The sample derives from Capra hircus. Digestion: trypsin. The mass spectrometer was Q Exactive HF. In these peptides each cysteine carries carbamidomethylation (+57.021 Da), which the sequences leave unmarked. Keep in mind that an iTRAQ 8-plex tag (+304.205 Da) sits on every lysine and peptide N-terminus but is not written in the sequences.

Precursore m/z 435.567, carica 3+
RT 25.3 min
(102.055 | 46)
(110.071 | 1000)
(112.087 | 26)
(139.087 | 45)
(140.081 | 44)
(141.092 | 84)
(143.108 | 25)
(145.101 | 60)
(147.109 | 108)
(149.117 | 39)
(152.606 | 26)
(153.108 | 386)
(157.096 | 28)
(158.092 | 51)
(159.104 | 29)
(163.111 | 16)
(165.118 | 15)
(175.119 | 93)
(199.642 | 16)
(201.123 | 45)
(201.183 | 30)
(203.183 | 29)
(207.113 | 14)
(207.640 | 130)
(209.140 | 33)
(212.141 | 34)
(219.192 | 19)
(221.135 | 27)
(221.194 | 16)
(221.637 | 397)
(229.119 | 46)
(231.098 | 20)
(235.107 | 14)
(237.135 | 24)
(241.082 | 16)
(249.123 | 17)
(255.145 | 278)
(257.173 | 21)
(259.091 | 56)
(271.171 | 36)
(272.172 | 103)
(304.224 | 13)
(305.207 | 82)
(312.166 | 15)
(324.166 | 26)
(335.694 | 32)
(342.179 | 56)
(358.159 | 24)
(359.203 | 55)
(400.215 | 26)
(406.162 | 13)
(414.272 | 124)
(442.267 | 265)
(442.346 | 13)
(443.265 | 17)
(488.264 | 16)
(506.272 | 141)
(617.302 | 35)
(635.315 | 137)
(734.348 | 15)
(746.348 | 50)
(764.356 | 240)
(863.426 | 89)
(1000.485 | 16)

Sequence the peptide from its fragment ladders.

Precursor record: m/z 435.567 | charge 3+ | neutral mass 1303.679 Da.

y-ion series, C-terminus onward, starting at 19.018 (water plus a proton):
y1 175.119: +156.101 = R
y2 272.172: +97.053 = P
y3 359.203: +87.031 = S
y4 506.272: +147.069 = F
y5 635.315: +129.043 = E
y6 764.356: +129.041 = E
y7 863.426: +99.070 = V
MH+ - last y ion: 441.26 = H with the terminal +304.21

So the match is HVEEFSPR, and its mass works out to 1303.683 Da.

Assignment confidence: confident
Fragment ions:
110.071 → immonium H
221.637 → b1++
255.145 → y2-NH3
442.267 → b1
764.356 → y6
506.272 → y4
635.315 → y5
414.272 → a1
272.172 → y2
175.119 → y1
863.426 → y7
259.091 → EE internal
342.179 → y3-NH3
359.203 → y3
158.092 → y1-NH3
746.348 → y6-H2O
102.055 → immonium E
229.119 → VE internal
201.123 → VE-CO internal
271.171 → b2++
617.302 → y5-H2O
335.694 → b3++
112.087 → immonium R-NH3
400.215 → b4++
358.159 → VEE internal
231.098 → EE-CO internal
241.082 → EE-H2O internal
488.264 → y4-H2O
207.113 → FS-CO internal
235.107 → FS internal
406.162 → EEF internal